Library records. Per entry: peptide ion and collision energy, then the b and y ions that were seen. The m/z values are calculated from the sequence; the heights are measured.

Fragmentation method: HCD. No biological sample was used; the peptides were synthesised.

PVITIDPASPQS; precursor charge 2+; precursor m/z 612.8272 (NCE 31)
197.128|30% <b2>,234.108|9% <y2>,310.213|25% <b3>,331.161|100% <y3>,411.260|18% <b4>,418.193|10% <y4>,524.344|5% <b5>,586.283|12% <y6>,
639.371|41% <b6>

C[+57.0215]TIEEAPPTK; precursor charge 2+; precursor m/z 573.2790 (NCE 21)
147.113|5% <y1>,248.160|2% <y2>,262.086|49% <b2>,345.213|9% <y3>,375.170|20% <b3>,442.266|100% <y4>,442.740|5% <y8^2>,504.212|15% <b4>,
513.303|30% <y5>,633.255|13% <b5>,642.346|26% <y6>,704.292|40% <b6>,771.388|61% <y7>,801.345|3% <b7>,884.472|61% <y8>,985.520|6% <y9>,
999.445|4% <b9>

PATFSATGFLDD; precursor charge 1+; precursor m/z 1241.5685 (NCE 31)
169.097|36% <b2>,249.072|5% <y2>,270.145|100% <b3>,362.156|16% <y3>,417.213|44% <b4>,504.245|46% <b5>,509.224|9% <y4>,566.246|6% <y5>,
575.282|40% <b6>,667.293|16% <y6>,676.330|31% <b7>,733.352|30% <b8>,738.330|14% <y7>,880.420|35% <b9>,972.431|4% <y9>,993.504|15% <b10>,
1108.531|23% <b11>